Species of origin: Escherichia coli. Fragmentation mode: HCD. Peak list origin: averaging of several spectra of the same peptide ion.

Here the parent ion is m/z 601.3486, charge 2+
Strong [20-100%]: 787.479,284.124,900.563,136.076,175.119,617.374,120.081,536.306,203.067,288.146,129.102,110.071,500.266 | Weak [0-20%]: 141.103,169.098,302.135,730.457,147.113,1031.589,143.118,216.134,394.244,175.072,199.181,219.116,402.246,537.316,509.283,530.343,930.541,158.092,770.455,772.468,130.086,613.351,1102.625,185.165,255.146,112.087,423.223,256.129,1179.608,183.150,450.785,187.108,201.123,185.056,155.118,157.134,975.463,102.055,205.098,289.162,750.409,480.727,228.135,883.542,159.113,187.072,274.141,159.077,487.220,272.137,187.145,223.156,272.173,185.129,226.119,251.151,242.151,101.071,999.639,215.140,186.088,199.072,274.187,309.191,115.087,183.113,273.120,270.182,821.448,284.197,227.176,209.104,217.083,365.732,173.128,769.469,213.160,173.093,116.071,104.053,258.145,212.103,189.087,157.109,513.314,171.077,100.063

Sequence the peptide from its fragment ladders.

The precursor, m/z 601.3486 with charge state 2+, has neutral mass 1200.683 Da.

y fragments, read from the C-terminus, starting with one water and one proton (19.018):
y1 175.119: +156.101 = R
y2 289.162: +114.043 = N
y3 402.246: +113.084 = L/I
y4 530.343: +128.097 = K
y5 617.374: +87.031 = S
y6 730.457: +113.083 = L/I
y7 787.479: +57.022 = G
y8 900.563: +113.084 = L/I
y9 999.639: +99.076 = V
MH+ - last y ion: 202.05 = a gap, perhaps D + S

b ladder from the N-terminus, baseline proton = 1.007:
b2 203.067: +202.060 = a gap, perhaps A + M, or C + V, or D + S
b3 302.135: +99.068 = V

The steps fix <gap 202.060>VLGLSKLNR, where a mass stands for residues that they leave open. L stands for leucine or isoleucine, which have the same mass.

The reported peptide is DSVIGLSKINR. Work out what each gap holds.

DS accounts for the 202.060 gap (calc. 202.059).
Calculated mass 1200.683 Da; observed 1200.683 Da.

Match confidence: 99%
Fragment assignments: y1 at 175.119 | y2 at 289.162 | y3 at 402.246 | y4 at 530.343 | y5 at 617.374 | y5^2 at 309.191 | y6 at 730.457 | y6^2 at 365.732 | y7 at 787.479 | y7^2 at 394.244 | y8 at 900.563 | y8^2 at 450.785 | y9 at 999.639 | b2 at 203.067 | b3 at 302.135 | y1-H2O at 157.109 | y1-NH3 at 158.092 | y2-NH3 at 272.137 | y4-NH3 at 513.314 | y7-H2O at 769.469 | y7-NH3 at 770.455 | y8-NH3 at 883.542 | b2-H2O at 185.056 | b3-H2O at 284.124 | a2 at 175.072 | a3 at 274.141 | internal-SV-CO at 159.113 | internal-SV-H2O at 169.098 | internal-LS-CO at 173.128 | internal-LS-H2O at 183.113 | internal-VI-CO at 185.165 | internal-SV at 187.108 | internal-LS at 201.123 | internal-VI at 213.160 | internal-SK at 216.134 | internal-IN at 228.135 | internal-GLS at 258.145 | internal-VIG at 270.182 | internal-IGL at 284.197 | imm(R-NH3) at 112.087